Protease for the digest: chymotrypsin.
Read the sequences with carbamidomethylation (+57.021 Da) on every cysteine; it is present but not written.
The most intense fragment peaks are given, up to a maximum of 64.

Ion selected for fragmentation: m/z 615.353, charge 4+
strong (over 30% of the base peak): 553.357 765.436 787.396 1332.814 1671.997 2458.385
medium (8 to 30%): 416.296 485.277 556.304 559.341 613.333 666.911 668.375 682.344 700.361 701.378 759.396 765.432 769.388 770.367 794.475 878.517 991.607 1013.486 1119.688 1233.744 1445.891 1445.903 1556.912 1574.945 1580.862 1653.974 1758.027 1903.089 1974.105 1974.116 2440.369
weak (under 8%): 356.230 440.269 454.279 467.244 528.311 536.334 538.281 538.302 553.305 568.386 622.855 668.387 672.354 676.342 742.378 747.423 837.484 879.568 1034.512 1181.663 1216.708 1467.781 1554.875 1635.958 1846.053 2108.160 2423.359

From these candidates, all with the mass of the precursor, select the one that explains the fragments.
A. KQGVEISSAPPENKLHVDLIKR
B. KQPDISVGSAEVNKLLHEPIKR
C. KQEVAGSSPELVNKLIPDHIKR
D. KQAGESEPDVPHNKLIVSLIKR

C
b and y ions matched in the spectrum: 1 for A, 1 for B, 24 for C and 1 for D.

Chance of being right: 99%
Peaks accounted for: 2458.385: p | 1671.997: y14 | 765.436: y6 | 787.396: b8 | 553.357: y4 | 1332.814: y11 | 1445.891: y12 | 878.517: y7 | 1233.744: y10 | 1574.945: y13 | 769.388: b8-H2O | 700.361: b7 | 1653.974: y14-H2O | 682.344: b7-H2O | 991.607: y8 | 1974.116: y18 | 1119.688: y9 | 666.911: y11 2+ | 770.367: b8-NH3 | 1580.862: b15 | 1013.486: b10 | 556.304: b5 | 1903.089: y17 | 1556.912: y13-H2O | 613.333: b6 | 759.396: a8 | 416.296: y3 | 485.277: b4 | 1216.708: y10-NH3 | 1846.053: y16 | 356.230: internal-NKL | 747.423: y6-H2O | 528.311: a5 | 668.387: y5 | 538.302: b5-H2O | 536.334: y4-NH3 | 1467.781: b14